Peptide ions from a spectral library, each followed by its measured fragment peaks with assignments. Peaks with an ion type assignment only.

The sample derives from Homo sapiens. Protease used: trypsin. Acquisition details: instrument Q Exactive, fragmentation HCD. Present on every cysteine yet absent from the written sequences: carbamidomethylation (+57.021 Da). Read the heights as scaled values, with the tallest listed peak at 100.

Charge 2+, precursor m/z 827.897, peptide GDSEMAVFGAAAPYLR
* 102.0551 -- 2 immonium E
* 104.0529 -- 3 immonium M
* 120.0807 -- 6 immonium F
* 136.0753 -- 3 immonium Y
* 175.0897 -- 2 internal MA-CO
* 175.1186 -- 10 y1
* 199.0708 -- 4 internal SE-H2O
* 203.0842 -- 4 internal MA
* 217.0815 -- 9 internal SE
* 242.0766 -- 3 b3-H2O
* 260.0869 -- 4 b3
* 261.1227 -- 2 internal PY
* 271.1756 -- 2 y2-NH3
* 288.2022 -- 2 y2
* 302.1525 -- 3 internal MAV
* 330.1109 -- 3 internal SEM-H2O
* 332.1073 -- 2 internal DSE
* 348.1214 -- 7 internal SEM
* 371.1185 -- 7 b4-H2O
* 374.2057 -- 2 internal PYL
* 389.1279 -- 4 b4
* 419.1584 -- 6 internal SEMA
* 502.1587 -- 4 b5-H2O
* 520.1689 -- 2 b5
* 531.2911 -- 10 y4-NH3
* 548.3173 -- 24 y4
* 573.1956 -- 7 b6-H2O
* 591.2050 -- 8 b6
* 602.3275 -- 2 y5-NH3
* 619.3541 -- 17 y5
* 672.2623 -- 3 b7-H2O
* 690.2797 -- 3 b7
* 690.3906 -- 16 y6
* 761.4275 -- 14 y7
* 818.4487 -- 63 y8
* 965.5164 -- 100 y9
* 1064.5851 -- 40 y10
* 1135.6226 -- 30 y11
* 1266.6638 -- 10 y12
Reliability: almost certain

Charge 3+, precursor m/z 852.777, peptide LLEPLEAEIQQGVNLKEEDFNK
* 101.0711 -- 7 immonium Q
* 102.0550 -- 10 immonium E
* 120.0807 -- 57 immonium F
* 129.1020 -- 43 y1-H2O
* 130.0860 -- 7 y1-NH3
* 147.1123 -- 14 y1
* 183.1489 -- 31 internal PL-CO
* 199.1801 -- 100 a2
* 201.0864 -- 10 internal EA
* 211.1437 -- 22 internal PL
* 215.1384 -- 10 internal LE-CO
* 227.1749 -- 68 b2
* 243.1333 -- 27 internal LE
* 261.1555 -- 15 y2
* 314.1700 -- 7 internal LEA
* 330.1284 -- 9 internal EAE
* 340.1860 -- 24 internal LEP
* 356.2157 -- 10 b3
* 377.1452 -- 7 internal DFN
* 408.2234 -- 17 y3
* 411.2225 -- 12 internal PLEA
* 523.2507 -- 11 y4
* 540.2653 -- 29 internal PLEAE
* 652.2922 -- 11 y5
* 653.3470 -- 11 internal PLEAEI
* 734.3732 -- 18 y19+++
* 766.3718 -- 17 y13-NH3++
* 774.8826 -- 11 y13++
* 781.3281 -- 16 y6
* 831.4249 -- 16 y14++
* 895.9448 -- 14 y15++
* 909.4246 -- 15 y7
* 931.4649 -- 30 y16++
* 986.9803 -- 9 y17-H2O++
* 995.9860 -- 29 y17++
* 1022.5150 -- 9 y8
* 1052.5283 -- 15 y18++
* 1101.0538 -- 42 y19++
* 1119.5266 -- 7 y9-NH3
* 1136.5557 -- 28 y9
* 1275.6230 -- 8 y11-NH3
* 1292.6464 -- 37 y11
* 1403.6758 -- 14 y12-NH3
* 1420.7020 -- 13 y12
* 1531.7369 -- 15 y13-NH3
* 1548.7688 -- 13 y13
* 1661.8397 -- 8 y14
Reliability: almost certain

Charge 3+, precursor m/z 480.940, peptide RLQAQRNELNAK
* 101.0714 -- 3 immonium Q
* 101.1075 -- 2 immonium K
* 102.0553 -- 3 immonium E
* 129.1022 -- 52 y1-H2O
* 130.0862 -- 26 y1-NH3
* 147.1126 -- 32 y1
* 200.1391 -- 4 y2-H2O
* 201.1231 -- 2 y2-NH3
* 218.1498 -- 14 y2
* 228.1344 -- 2 internal LN
* 270.1927 -- 3 b2
* 315.1657 -- 3 y3-NH3
* 332.1930 -- 5 y3
* 377.2270 -- 4 b6++
* 398.2504 -- 6 b3
* 434.2480 -- 6 b7++
* 445.2779 -- 3 y4
* 469.2878 -- 4 b4
* 474.9349 -- 2 prec-H2O+++
* 475.2632 -- 21 prec-NH3+++
* 490.2568 -- 10 b8-NH3++
* 498.7695 -- 53 b8++
* 546.8001 -- 4 b9-NH3++
* 555.3116 -- 32 b9++
* 597.3474 -- 4 b5
* 603.8192 -- 15 b10-NH3++
* 612.3326 -- 100 b10++
* 633.8536 -- 74 y11-H2O++
* 638.8460 -- 4 b11-H2O++
* 639.3387 -- 12 b11-NH3++
* 642.8533 -- 2 y11++
* 647.8508 -- 27 b11++
* 688.3615 -- 3 y6
* 736.4189 -- 2 b6-NH3
* 850.4620 -- 2 b7-NH3
* 979.5009 -- 5 b8-NH3
Reliability: almost certain

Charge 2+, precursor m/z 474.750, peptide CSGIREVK
* 129.1020 -- 43 y1-H2O
* 130.0860 -- 41 y1-NH3
* 133.0427 -- 61 a1
* 147.1124 -- 59 y1
* 220.0746 -- 43 a2
* 228.1700 -- 5 y2-H2O
* 230.0587 -- 2 b2-H2O
* 246.1808 -- 42 y2
* 248.0694 -- 16 b2
* 287.0798 -- 6 b3-H2O
* 305.0905 -- 12 b3
* 327.2130 -- 2 internal GIR
* 351.2181 -- 2 y6++
* 352.1624 -- 12 b6++
* 357.2133 -- 2 y3-H2O
* 394.7339 -- 13 y7++
* 401.6962 -- 5 b7++
* 456.2553 -- 6 internal GIRE
* 465.7435 -- 16 prec-H2O++
* 466.2368 -- 21 prec-NH3++
* 514.2977 -- 4 y4-NH3
* 531.3237 -- 16 y4
* 557.2498 -- 5 b5-NH3
* 574.2758 -- 11 b5
* 644.4071 -- 8 y5
* 675.3226 -- 37 a6
* 683.4188 -- 10 y6-H2O
* 684.4001 -- 10 y6-NH3
* 685.3096 -- 2 b6-H2O
* 686.2891 -- 15 b6-NH3
* 701.4280 -- 100 y6
* 703.3168 -- 70 b6
* 770.4491 -- 12 y7-H2O
* 771.4380 -- 7 y7-NH3
* 774.3906 -- 36 a7
* 785.3593 -- 6 b7-NH3
* 788.4596 -- 68 y7
* 802.3849 -- 39 b7
Reliability: almost certain